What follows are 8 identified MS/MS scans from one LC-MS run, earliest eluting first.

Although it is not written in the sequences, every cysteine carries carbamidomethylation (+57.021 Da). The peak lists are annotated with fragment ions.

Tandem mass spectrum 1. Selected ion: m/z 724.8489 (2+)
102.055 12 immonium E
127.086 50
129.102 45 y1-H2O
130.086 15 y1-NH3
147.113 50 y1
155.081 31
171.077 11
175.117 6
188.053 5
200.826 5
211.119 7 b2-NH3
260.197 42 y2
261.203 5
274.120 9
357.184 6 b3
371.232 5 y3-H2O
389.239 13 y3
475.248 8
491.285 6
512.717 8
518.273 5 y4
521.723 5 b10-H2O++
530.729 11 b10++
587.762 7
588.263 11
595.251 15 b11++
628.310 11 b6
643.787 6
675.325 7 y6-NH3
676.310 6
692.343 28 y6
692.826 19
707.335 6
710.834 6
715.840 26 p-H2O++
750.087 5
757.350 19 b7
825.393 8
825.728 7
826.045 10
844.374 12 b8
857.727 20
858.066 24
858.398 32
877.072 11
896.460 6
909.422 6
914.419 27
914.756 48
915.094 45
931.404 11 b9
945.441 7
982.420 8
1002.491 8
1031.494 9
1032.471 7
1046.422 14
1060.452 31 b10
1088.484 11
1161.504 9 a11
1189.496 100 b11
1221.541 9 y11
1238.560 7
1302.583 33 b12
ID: AREAAEESSEEIK
Confidence: near certain

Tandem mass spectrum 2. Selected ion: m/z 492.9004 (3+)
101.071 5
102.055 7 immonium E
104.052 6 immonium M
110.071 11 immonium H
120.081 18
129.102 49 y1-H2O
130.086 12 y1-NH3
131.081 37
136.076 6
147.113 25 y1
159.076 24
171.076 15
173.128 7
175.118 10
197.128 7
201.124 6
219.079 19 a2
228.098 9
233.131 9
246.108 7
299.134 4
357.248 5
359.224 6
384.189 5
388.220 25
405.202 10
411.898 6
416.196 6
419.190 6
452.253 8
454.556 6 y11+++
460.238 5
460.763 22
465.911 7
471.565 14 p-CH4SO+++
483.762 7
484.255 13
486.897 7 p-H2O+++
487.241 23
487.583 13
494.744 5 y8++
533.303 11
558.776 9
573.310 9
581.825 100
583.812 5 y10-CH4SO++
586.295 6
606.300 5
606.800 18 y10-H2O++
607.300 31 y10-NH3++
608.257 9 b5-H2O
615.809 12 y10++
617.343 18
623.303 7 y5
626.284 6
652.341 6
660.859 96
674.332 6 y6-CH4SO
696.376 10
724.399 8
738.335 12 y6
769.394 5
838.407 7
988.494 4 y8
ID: DMNKHIDEVM(+15.99)TK
Confidence: very likely

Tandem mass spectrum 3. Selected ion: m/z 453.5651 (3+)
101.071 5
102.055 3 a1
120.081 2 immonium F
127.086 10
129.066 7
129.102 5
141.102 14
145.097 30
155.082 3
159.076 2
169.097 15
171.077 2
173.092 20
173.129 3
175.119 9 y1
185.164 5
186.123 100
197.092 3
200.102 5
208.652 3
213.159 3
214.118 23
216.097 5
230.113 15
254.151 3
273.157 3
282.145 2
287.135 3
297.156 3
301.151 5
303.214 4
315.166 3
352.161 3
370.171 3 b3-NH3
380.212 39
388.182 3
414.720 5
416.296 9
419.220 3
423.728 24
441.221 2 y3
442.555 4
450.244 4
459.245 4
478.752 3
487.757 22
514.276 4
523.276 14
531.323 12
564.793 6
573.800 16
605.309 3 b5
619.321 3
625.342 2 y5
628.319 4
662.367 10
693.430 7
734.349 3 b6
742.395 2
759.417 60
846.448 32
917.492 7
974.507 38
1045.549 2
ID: ERTFAEALEHR
Confidence: very likely
Probable co-eluting peptide: NVTAGASPMDIKR [z=3] - b2 214.12, y2 303.21, b3 315.17, y3 416.30, y4 531.32, y5 662.37, y6 759.42, y7 846.45, y8 917.49, y9 974.51, y10 1045.55

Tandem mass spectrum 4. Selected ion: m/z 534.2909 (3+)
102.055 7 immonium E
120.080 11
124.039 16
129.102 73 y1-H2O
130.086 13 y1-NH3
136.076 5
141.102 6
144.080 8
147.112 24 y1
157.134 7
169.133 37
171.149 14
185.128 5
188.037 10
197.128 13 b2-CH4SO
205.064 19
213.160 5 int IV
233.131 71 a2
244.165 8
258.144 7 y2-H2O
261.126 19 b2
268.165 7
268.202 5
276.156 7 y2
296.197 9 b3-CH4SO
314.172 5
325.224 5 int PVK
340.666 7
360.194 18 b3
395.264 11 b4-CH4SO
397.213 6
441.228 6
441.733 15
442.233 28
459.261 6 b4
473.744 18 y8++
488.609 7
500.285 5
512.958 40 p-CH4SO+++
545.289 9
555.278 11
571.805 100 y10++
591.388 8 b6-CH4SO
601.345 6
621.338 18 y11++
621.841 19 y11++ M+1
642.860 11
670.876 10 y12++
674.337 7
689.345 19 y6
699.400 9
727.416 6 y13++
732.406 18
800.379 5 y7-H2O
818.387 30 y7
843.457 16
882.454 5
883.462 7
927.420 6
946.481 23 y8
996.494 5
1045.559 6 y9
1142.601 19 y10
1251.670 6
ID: M(+15.99)IVVPVKEGENIEK
Confidence: near certain

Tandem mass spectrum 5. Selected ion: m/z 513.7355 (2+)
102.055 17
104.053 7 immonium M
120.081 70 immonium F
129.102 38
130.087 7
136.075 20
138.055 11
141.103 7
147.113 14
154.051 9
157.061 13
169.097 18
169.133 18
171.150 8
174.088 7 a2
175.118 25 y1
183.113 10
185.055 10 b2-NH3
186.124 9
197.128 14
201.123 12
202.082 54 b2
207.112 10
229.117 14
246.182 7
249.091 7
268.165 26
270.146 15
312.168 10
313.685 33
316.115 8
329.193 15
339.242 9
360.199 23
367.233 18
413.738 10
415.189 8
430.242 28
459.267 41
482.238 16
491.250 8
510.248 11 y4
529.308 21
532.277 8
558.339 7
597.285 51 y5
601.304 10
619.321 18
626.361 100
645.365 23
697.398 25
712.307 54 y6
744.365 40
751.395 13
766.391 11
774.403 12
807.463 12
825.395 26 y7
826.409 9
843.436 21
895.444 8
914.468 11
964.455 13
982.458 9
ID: SNIDSGMFR
Confidence: near certain
Probable co-eluting peptide: GKGAPEGFVAPVTPGR [z=3] - b2 186.12, y3 329.19, y4 430.24, y5 529.31, y6 626.36, y7 697.40, b8 744.37, b9 843.44, b10 914.47

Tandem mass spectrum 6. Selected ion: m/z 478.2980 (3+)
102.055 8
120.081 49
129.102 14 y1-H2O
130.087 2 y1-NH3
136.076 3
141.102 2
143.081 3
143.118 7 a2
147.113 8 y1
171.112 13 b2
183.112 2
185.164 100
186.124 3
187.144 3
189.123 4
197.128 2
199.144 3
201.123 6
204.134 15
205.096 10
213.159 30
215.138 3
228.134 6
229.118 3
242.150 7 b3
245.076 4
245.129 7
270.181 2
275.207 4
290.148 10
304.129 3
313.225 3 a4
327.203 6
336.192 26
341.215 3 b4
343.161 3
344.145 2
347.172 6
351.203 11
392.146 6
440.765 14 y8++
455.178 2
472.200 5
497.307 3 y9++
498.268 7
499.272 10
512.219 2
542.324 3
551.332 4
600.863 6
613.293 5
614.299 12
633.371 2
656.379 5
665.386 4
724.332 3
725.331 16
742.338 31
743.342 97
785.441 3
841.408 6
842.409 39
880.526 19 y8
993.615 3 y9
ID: LGAVVIPATHLLTK
Confidence: very likely
Probable co-eluting peptide: LVEDFFGK [z=2] - y2 204.13, b2 213.16, y3 351.20, y4 498.27, y5 613.29, y6 742.34, y7 841.41

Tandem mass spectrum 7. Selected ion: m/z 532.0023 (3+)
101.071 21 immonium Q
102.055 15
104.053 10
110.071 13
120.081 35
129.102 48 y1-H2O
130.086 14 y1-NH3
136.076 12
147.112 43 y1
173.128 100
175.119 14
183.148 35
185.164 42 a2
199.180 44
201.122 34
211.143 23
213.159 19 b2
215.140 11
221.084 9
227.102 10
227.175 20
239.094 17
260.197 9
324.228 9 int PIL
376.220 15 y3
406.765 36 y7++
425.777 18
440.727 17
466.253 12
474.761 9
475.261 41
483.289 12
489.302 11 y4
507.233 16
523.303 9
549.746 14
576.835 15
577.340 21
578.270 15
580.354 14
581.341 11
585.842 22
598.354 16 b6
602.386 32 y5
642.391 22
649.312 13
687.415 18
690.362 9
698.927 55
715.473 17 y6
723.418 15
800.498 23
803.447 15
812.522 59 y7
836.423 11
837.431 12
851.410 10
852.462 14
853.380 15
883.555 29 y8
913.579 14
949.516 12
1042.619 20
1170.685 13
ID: VLGINTIAPILLTQK
Confidence: near certain
Probable co-eluting peptide: TVLIQELINNIAKK [z=3] - b2 201.12, y6 687.42, y7 800.50, y8 913.58, y9 1042.62, y10 1170.69

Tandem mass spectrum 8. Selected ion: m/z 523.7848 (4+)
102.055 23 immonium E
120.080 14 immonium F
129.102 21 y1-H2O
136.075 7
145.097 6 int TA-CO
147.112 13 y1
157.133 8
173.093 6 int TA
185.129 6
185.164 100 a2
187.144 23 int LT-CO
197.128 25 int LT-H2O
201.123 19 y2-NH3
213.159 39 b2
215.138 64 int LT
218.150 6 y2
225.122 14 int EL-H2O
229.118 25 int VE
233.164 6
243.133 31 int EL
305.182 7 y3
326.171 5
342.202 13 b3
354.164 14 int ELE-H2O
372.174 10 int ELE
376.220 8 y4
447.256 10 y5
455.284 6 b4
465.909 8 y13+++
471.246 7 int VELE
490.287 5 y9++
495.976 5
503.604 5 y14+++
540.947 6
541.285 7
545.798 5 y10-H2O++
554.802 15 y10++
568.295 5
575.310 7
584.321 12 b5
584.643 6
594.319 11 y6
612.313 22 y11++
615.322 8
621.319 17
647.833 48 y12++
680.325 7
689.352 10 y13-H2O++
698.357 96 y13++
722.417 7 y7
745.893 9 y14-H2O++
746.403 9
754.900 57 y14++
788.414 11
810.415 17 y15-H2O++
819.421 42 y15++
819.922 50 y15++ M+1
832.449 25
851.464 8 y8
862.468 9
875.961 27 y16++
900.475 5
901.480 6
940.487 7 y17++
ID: IVELELTADEKEKFAASAK
Confidence: near certain

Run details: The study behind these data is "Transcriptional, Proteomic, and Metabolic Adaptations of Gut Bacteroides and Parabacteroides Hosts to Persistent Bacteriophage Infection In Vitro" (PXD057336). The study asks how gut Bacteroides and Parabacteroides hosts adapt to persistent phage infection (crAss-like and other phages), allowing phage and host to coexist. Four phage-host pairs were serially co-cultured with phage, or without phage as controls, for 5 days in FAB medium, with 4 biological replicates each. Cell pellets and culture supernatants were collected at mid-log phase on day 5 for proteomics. The digest was prepared with trypsin. The peptide ions were fragmented by HCD; the mass spectrometer was Orbitrap Exploris 480.